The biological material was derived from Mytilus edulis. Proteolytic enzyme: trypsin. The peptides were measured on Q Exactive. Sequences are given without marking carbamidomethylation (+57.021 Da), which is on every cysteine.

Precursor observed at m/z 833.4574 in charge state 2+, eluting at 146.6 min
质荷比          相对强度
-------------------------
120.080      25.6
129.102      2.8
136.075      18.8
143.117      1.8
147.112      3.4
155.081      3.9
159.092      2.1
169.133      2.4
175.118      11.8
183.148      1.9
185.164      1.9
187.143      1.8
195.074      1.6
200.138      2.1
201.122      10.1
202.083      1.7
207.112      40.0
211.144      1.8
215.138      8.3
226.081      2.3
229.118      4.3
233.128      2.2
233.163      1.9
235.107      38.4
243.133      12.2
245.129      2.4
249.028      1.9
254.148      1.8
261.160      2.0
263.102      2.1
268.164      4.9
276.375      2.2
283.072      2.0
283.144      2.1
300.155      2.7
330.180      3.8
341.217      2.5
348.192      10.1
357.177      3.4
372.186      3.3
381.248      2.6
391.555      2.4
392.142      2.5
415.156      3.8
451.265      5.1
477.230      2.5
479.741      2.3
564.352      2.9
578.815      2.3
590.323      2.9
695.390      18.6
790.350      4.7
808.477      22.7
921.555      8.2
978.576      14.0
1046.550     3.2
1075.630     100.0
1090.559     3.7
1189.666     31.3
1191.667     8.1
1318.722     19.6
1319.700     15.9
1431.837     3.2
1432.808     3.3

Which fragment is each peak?
175.118 y1 +R, 451.265 y3 +YL, 564.352 y4 +L, 695.390 y5 +M, 808.477 y6 +I, 921.555 y7 +L, 978.576 y8 +G, 1075.630 y9 +P, 1189.666 y10 +N, 1318.722 y11 +E, 235.107 b2 +SF, 348.192 b3 +L, 477.230 b4 +E, 330.180 b3-H2O, 207.112 a2, 155.081 internal PG, 215.138 internal LE-CO, 233.163 internal FL-CO, 243.133 internal LE, 245.129 internal IM, 261.160 internal FL, 268.164 internal PGL, 357.177 internal LEN, 381.248 internal PGLI, 120.080 immonium F, 136.075 immonium Y

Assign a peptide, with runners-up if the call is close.
SFLENPGLIMLYLR
Certainty: 0.99

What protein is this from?
Dihydrolipoamide acetyltransferase component of pyruvate dehydrogenase complex (MEDL_43426, A0A8S3TA35), residues 480 to 493.

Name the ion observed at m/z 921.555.
The peak at m/z 921.555 comes from y7, that is, the last 7 residues (LIMLYLR), charge 1+.

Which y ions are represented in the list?
y1, y3, y4, y5, y6, y7, y8, y9, y10 and y11.